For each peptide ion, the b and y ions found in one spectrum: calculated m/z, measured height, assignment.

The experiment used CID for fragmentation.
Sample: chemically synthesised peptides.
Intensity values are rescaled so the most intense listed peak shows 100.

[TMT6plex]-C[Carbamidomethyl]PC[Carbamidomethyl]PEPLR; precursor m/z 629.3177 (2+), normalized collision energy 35
288.2030	1	y2
385.2558	63	y3
386.1945	9	y6^2
390.2009	60	b1
487.2536	2	b2
514.2984	2	y4
611.3511	26	y5
647.2842	18	b3
744.3370	1	b4
771.3818	2	y6
868.4346	94	y7
873.3796	100	b5
970.4324	1	b6
1083.5165	16	b7

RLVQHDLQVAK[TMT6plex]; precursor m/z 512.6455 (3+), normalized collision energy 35
317.6928	3	b5^2
337.7236	3	y4^2
369.2609	3	b3
375.2063	70	b6^2
376.2757	52	y1
394.2656	6	y5^2
431.7483	48	b7^2
447.3128	88	y2
451.7791	3	y6^2
495.7776	100	b8^2
497.3195	30	b4
520.3085	3	y7^2
545.3118	79	b9^2
546.3813	61	y3
580.8304	21	b10^2
584.3378	3	y8^2
633.8720	3	y9^2
634.3784	12	b5
674.4398	27	y4
690.4141	12	y10^2
749.4053	9	b6
787.5239	9	y5
862.4894	9	b7

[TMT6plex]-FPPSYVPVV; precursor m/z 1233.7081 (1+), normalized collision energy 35
377.2386	3	b1
474.2914	1	b2
658.3762	4	b4
821.4395	40	b5
857.4767	70	y8
920.5079	100	b6
1017.5607	2	b7
1116.6292	18	b8

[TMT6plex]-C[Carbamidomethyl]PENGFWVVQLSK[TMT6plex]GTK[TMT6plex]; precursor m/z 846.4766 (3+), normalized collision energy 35
376.2757	22	y1
390.2009	26	b1
446.3050	4	y4^2
477.3234	6	y2
487.2536	4	b2
489.8210	8	y5^2
534.3448	22	y3
546.3631	12	y6^2
610.3923	16	y7^2
616.2962	10	b3
659.9266	14	y8^2
709.4608	10	y9^2
730.3391	8	b4
787.3606	12	b5
802.5004	26	y10^2
891.6028	12	y4
904.5453	14	y12^2
934.4290	30	b6
961.5668	18	y13^2
978.6348	32	y5
1002.5425	26	b13^2
1026.0881	2	y14^2
1031.0532	10	b14^2
1074.6145	100	y15^2
1081.5770	16	b15^2
1091.7189	24	y6
1120.5083	18	b7
1219.7775	22	y7
1318.8458	20	y8
1417.9143	2	y9
1446.7037	4	b10
1603.9935	2	y10

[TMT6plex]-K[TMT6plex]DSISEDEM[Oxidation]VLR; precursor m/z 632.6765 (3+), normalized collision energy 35
559.8265	9	b6^2
617.3400	100	b7^2
663.3494	18	y5
681.8613	27	b8^2
804.9132	9	b10^2
861.4552	9	b11^2
1194.5671	9	y10

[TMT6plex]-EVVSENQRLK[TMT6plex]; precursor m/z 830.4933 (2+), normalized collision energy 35
359.2128	48	b1
376.2757	100	y1
458.2812	57	b2
489.3598	33	y2
552.3221	10	y7^2
557.3496	29	b3
586.3171	38	b8^2
601.8564	14	y8^2
642.8591	33	b9^2
644.3817	33	b4
645.4609	29	y3
651.3906	76	y9^2
773.5195	100	y4
887.5624	52	y5
1015.5258	10	b7
1016.6050	24	y6
1103.6371	62	y7
1171.6268	14	b8
1202.7054	57	y8
1284.7109	38	b9
1301.7739	24	y9

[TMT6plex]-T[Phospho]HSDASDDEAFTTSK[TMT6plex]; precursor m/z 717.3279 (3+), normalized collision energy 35
375.6547	1	b4^2
376.2757	39	y1
411.1842	2	b1
442.2580	2	y6^2
454.6893	3	b6^2
463.3078	79	y2
506.7793	2	y7^2
512.2028	11	b7^2
548.2431	1	b2
564.3555	71	y3
569.7162	32	b8^2
621.8062	3	y9^2
634.2375	60	b9^2
635.2751	9	b3
665.4031	86	y4
669.7560	100	b10^2
700.8408	2	y11^2
743.2903	100	b11^2
750.3021	8	b4
758.3542	3	y12^2
793.8141	32	b12^2
801.8702	1	y13^2
812.4716	43	y5
821.3392	10	b5
844.3380	11	b13^2
870.3997	47	y14^2
883.5087	13	y6
887.8539	9	b14^2
1012.5513	4	y7
1023.3982	4	b7
1127.5781	2	y8
1138.4252	4	b8
1267.4678	4	b9
1338.5049	3	b10
1485.5732	1	b11

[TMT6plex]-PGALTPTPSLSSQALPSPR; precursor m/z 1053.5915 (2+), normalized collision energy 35
384.2444	10	b2
455.2816	30	b3
456.2565	10	y4
568.3656	35	b4
569.3406	10	y5
669.4133	40	b5
670.8621	10	y13^2
867.5137	10	b7
942.5003	5	y9
1239.6692	20	y12
1437.7697	100	y14
1537.8423	5	b14
1538.8173	30	y15
1650.9264	10	b15
1651.9014	20	y16

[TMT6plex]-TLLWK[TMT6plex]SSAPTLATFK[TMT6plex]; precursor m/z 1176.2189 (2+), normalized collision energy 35
331.2179	2	b1
376.2757	16	y1
444.3019	17	b2
523.3442	16	y2
557.3860	23	b3
624.3918	25	y3
626.3610	1	y10^2
637.8973	4	b7^2
673.4158	5	b8^2
695.4290	19	y4
743.4653	12	b4
772.4661	4	b10^2
804.9899	11	y11^2
808.5130	12	y5
829.0081	5	b11^2
864.5267	14	b12^2
898.0295	18	y12^2
909.5607	6	y6
915.0505	9	b13^2
954.5716	15	y13^2
988.5847	15	b14^2
1006.6135	100	y7
1011.1136	34	y14^2
1077.6505	26	y8
1100.7233	58	b5
1164.6826	15	y9
1187.7552	17	b6
1251.7146	61	y10
1274.7872	27	b7
1345.8243	68	b8
1442.8772	2	b9
1543.9248	8	b10
1608.9725	31	y11
1657.0089	24	b11
1728.0460	25	b12
1795.0519	26	y12
1829.0938	14	b13
1908.1359	11	y13
1976.1621	17	b14

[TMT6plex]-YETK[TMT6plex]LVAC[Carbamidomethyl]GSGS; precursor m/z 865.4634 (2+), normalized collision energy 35
307.1248	1	y4
393.2336	9	b1
467.1555	8	y5
522.2761	23	b2
538.1926	10	y6
596.8707	98	b6^2
604.8290	2	y10^2
623.3238	9	b3
632.3893	83	b7^2
637.2610	4	y7
669.3503	1	y11^2
712.4046	81	b8^2
740.9153	49	b9^2
750.3451	4	y8
784.4313	100	b10^2
812.9421	92	b11^2
980.5817	17	b4
1093.6658	27	b5
1107.6029	11	y9
1192.7341	51	b6
1208.6506	29	y10
1263.7712	28	b7
1337.6932	15	y11
1423.8020	1	b8

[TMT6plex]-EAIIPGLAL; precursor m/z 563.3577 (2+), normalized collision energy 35
203.1390	3	y2
470.2973	82	y5
543.3340	3	b3
583.3813	3	y6
656.4180	100	b4
810.4922	3	b6
923.5764	13	b7
994.6135	1	b8

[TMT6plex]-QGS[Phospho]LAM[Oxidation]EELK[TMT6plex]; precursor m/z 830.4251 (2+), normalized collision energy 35
358.2288	21	b1
376.2757	62	y1
415.2502	9	b2
489.3598	43	y2
539.8044	1	y7^2
582.2486	7	b3
618.4024	50	y3
623.3036	5	y8^2
695.3327	5	b4
747.4450	33	y4
766.3698	100	b5
894.4804	30	y5
913.4052	12	b6
965.5175	34	y6
1042.4478	13	b7
1078.6016	68	y7
1171.4904	34	b8
1245.6000	5	y8
1284.5745	35	b9
1302.6213	9	y9